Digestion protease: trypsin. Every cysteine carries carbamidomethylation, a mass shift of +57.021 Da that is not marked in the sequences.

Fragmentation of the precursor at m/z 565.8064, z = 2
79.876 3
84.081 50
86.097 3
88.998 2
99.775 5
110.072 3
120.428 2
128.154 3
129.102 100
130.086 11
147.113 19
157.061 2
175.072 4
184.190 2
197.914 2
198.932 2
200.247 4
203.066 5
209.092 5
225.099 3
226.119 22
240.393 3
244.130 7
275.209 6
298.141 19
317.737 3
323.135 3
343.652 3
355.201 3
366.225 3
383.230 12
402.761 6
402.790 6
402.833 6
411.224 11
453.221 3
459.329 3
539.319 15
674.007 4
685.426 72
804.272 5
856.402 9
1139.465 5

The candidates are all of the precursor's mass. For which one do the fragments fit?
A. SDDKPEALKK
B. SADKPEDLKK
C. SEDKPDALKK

Option A.

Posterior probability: 0.99
Explained peaks:
y1-H2O	129.102
y6	685.426
imm(K-NH3)	84.081
int. PEA	298.141
y1	147.113
int. PEALK	539.319
int. PEAL	411.224
y1-NH3	130.086
b8	856.402
y2	275.209
b2	203.066
a2	175.072
y4	459.329
int. KPE	355.201
imm(L/I)	86.097